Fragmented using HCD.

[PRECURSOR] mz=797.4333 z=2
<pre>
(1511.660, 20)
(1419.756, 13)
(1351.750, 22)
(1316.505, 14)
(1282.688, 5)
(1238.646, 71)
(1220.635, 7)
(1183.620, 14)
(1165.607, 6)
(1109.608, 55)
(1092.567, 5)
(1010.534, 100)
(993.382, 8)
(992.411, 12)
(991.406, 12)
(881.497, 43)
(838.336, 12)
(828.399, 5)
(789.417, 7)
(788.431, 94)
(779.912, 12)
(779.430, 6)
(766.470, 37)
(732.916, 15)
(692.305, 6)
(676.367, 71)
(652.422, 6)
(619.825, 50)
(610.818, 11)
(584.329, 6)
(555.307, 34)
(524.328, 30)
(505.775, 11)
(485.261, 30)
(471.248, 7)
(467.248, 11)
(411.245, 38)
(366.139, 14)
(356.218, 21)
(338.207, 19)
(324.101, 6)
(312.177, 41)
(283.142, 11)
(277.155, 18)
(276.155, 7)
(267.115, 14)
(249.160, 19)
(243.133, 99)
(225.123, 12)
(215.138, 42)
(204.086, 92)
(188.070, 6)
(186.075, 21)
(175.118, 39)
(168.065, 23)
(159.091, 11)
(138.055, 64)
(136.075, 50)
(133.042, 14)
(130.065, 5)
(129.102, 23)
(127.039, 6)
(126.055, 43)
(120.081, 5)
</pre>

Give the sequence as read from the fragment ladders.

Precursor m/z 797.4333, charge 2+, neutral mass 1592.852 Da.

y series read C-terminus first; origin at water plus a proton (19.018):
y1 175.118: +156.100 = R
y2 312.177: +137.059 = H
y3 411.245: +99.068 = V
y4 524.328: +113.083 = L/I
y5 652.422: +128.094 = K
y6 766.470: +114.048 = N
y7 881.497: +115.027 = D
y8 1010.534: +129.037 = E
y9 1109.608: +99.074 = V
y10 1238.646: +129.038 = E
y11 1351.750: +113.104 = L/I
The whole peptide (MH+) lies 242.11 above the last y ion, matching tentatively E + L/I, or N + Q, order unknown

b ladder from the N-terminus, baseline proton = 1.007:
b2 243.133: +242.126 = tentatively E + L/I, or K + N, order unknown
b3 356.218: +113.085 = L/I
b4 485.261: +129.043 = E
b5 584.329: +99.068 = V
b7 828.399: +244.070 = tentatively D + E, or M(+15.99) + P, order unknown
b(n) 1183.620: +355.221 = an open gap
b(n) 1282.688: +99.068 = V
b(n) 1419.756: +137.068 = H
From the last b ion to the whole peptide (MH+, less water): 156.09 = R

Partial sequence: <242.126>LEVEDNKLVHR. I and L are not distinguished.

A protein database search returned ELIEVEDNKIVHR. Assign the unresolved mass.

- EL: calculated 242.127, observed 242.126
Its calculated mass is 1592.852 Da, and the precursor gives 1592.852.

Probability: 99%
Ions assigned: 175.12 (y1); 312.18 (y2); 411.25 (y3); 524.33 (y4); 652.42 (y5); 766.47 (y6); 881.50 (y7); 1010.53 (y8); 505.78 (y8^2); 1109.61 (y9); 555.31 (y9^2); 1238.65 (y10); 619.83 (y10^2); 1351.75 (y11); 676.37 (y11^2); 732.92 (y12^2); 243.13 (b2); 356.22 (b3); 485.26 (b4); 584.33 (b5); 828.40 (b7); 1183.62 (b10); 1282.69 (b11); 1419.76 (b12); 1092.57 (y9-NH3); 1220.64 (y10-H2O); 610.82 (y10-H2O^2); 225.12 (b2-H2O); 338.21 (b3-H2O); 467.25 (b4-H2O); 1165.61 (b10-H2O); 215.14 (a2); 788.43 (parent-H2O^2); 471.25 (int IEVE)